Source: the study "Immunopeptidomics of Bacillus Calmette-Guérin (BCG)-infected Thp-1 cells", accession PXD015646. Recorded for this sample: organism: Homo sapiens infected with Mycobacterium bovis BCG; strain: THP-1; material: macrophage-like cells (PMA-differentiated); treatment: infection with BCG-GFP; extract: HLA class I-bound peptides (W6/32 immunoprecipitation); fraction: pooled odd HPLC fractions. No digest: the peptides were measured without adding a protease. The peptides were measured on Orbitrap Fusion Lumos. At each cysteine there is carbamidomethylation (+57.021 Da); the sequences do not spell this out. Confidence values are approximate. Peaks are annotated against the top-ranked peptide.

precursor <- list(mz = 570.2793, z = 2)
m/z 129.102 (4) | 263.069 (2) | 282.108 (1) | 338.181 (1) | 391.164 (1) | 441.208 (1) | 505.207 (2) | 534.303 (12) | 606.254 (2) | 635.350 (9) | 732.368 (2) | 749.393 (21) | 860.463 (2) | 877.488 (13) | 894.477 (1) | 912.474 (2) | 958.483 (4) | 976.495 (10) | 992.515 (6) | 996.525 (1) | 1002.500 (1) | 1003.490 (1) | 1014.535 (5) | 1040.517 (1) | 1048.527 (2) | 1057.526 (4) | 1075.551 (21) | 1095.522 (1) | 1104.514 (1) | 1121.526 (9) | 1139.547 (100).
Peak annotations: y2 +RY 338.181, y4 +PV 534.303, y5 +T 635.350, y6 +N 749.393, y7 +K 877.488, y8 +D 992.515, b2 +M[Oxidation]D 263.069, b3 +K 391.164, b4 +N 505.207, b5 +T 606.254, b8 +PVR 958.483, y6-NH3 732.368, y7-NH3 860.463, b4-CH4SO 441.208, b8-CH4SO 894.477, prec 1139.547
Ranking:
1. M[Oxidation]DKNTPVRY [99%]
Modified residues: oxidation on M1
Error: -0.0 ppm
Explained intensity: 73%
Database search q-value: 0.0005
Protein match: Eukaryotic translation initiation factor 3 subunit M (EIF3M, Q7L2H7)
Measured neutral mass: 1138.544 Da
Order taken from the database: P6-V7